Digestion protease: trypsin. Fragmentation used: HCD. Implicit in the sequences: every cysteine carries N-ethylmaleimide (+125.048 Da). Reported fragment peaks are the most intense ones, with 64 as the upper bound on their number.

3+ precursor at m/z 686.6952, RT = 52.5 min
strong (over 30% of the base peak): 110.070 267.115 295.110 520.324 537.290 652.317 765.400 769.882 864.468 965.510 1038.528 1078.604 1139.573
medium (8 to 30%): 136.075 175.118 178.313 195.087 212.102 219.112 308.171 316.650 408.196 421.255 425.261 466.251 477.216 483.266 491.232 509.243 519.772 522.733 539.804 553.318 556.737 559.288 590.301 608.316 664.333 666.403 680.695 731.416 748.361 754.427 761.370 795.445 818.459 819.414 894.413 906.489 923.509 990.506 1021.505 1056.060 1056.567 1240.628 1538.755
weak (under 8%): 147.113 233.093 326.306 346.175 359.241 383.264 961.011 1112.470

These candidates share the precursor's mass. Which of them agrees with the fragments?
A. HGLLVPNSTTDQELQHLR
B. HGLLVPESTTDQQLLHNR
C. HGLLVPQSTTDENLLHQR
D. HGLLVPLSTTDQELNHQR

Result: A, HGLLVPNSTTDQELQHLR. b and y ions that find a matching peak: 21 for A, 9 for B, 11 for C and 9 for D.

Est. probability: 99%
Marked peaks: 110.07 -> Imm-H; 175.12 -> y1; 195.09 -> b2; 212.10 -> internal-PN; 308.17 -> b3; 383.26 -> internal-GLLV; 421.26 -> b4; 425.26 -> y3; 519.77 -> y8++; 520.32 -> b5; 553.32 -> y4; 559.29 -> b11-H2O++; 664.33 -> y11++; 666.40 -> y5; 680.70 -> precursor-H2O+++; 731.42 -> b7; 761.37 -> y13-NH3++; 769.88 -> y13++; 795.45 -> y6; 818.46 -> b8; 819.41 -> y14++; 906.49 -> y7-NH3; 923.51 -> y7; 961.01 -> y17++; 1021.51 -> y8-NH3; 1038.53 -> y8; 1139.57 -> y9; 1240.63 -> y10; 1538.76 -> y13
Likely co-fragmented peptide: YMITVIDAPGHR/2 at m/z 686.86, with 295.11 -> b2; 408.20 -> b3; 466.25 -> y4; 509.24 -> b4; 537.29 -> y5; 652.32 -> y6; 765.40 -> y7; 864.47 -> y8; 965.51 -> y9; 1078.60 -> y10